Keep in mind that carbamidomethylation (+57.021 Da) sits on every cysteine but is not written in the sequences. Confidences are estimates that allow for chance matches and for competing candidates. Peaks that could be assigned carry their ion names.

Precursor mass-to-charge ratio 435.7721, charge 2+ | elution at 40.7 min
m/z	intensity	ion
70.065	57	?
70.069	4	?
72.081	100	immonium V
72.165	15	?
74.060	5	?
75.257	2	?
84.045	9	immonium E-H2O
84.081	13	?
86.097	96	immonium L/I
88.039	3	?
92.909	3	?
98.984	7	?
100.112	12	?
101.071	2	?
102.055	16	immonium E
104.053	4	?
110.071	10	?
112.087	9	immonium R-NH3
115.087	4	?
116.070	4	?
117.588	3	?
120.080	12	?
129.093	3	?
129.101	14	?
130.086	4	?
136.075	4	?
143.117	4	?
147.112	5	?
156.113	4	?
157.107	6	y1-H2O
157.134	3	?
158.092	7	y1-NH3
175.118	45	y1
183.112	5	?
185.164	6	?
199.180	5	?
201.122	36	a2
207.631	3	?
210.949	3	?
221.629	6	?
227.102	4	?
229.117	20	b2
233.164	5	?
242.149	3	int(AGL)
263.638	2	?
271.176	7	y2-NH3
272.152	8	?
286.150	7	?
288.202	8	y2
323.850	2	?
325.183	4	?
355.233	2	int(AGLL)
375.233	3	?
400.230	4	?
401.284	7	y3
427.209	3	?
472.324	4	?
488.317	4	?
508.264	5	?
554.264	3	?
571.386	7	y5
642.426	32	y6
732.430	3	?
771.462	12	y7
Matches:
- VEAGLLIR (99%)
Mods: none
Formula: C39H71N11O11
Monoisotopic mass: 869.5335 Da
Error: -4.4 ppm
Bond coverage: 6 of 7
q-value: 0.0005
Protein match: YhdP central domain-containing protein (NITMOv2_3250, A0A0K2GFA7)
Location: 178-185
Organism: Nitrospira moscoviensis
Observed mass: 869.530 Da
Order not shown by the fragments: G4-L5

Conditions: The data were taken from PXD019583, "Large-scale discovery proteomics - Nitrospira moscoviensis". Material from Nitrospira moscoviensis was analysed. Experimental condition: run type: fraction series; strain: M-1; genome: NZ_CP011801.1; material: cells; medium: NOB mineral salts medium with nitrite; setting: membrane bioreactor, steady state; extract: soluble protein fraction, high pH reversed-phase fractionated; fraction: high pH fraction 4. The enzyme used for digestion was trypsin. The instrument used was Q Exactive.